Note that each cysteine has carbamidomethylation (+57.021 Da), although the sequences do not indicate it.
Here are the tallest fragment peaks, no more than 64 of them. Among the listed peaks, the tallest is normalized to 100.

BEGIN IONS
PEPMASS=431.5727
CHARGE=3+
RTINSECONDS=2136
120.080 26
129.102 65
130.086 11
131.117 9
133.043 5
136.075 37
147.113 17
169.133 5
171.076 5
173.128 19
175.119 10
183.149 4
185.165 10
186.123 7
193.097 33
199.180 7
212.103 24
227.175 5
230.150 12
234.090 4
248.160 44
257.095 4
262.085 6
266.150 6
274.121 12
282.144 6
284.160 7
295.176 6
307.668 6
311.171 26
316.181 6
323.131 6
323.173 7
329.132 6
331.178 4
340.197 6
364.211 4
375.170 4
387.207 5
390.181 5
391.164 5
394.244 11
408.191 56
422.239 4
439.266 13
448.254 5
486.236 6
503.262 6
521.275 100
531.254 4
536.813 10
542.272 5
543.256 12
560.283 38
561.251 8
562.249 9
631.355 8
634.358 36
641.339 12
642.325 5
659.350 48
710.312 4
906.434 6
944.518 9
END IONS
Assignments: 147.113 [y1 +K], 248.160 [y2 +T], 408.191 [y3 +C], 521.275 [y4 +L], 634.358 [y5 +I], 944.518 [y8 +PNV], 536.813 [y9(2+) +K], 560.283 [b5], 659.350 [b6 +V], 129.102 [y1-H2O], 130.086 [y1-NH3], 230.150 [y2-H2O], 390.181 [y3-H2O], 391.164 [y3-NH3], 503.262 [y4-H2O], 331.178 [b3-H2O], 542.272 [b5-H2O], 543.256 [b5-NH3], 641.339 [b6-H2O], 642.325 [b6-NH3], 193.097 [a2], 631.355 [a6], 199.180 [internal IL-CO], 212.103 [internal PN], 227.175 [internal IL], 234.090 [internal CT-CO], 262.085 [internal CT], 274.121 [internal LC], 311.171 [internal PNV], 340.197 [internal KPN], 375.170 [internal LCT], 387.207 [internal ILC], 439.266 [internal KPNV], 133.043 [immonium C(cam)], 136.075 [immonium Y]
Proposed sequence: GYKPNVILCTK
Estimated confidence: 0.99
Alternatives: none found
Modified residues: only the fixed ones
Theoretical neutral mass: 1291.6958 Da
Precursor mass error: +0.3 ppm
Share of listed intensity explained: 76%
Bonds covered: 8 of 10
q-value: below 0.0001

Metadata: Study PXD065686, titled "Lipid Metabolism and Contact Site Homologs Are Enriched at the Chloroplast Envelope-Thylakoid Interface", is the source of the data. Species: Lathyrus oleraceus. Experimental condition: material: chloroplast membrane fraction; extract: sucrose gradient membrane fraction, in-gel tryptic digest. Digestion of the proteins employed trypsin. Instrument | Orbitrap Eclipse.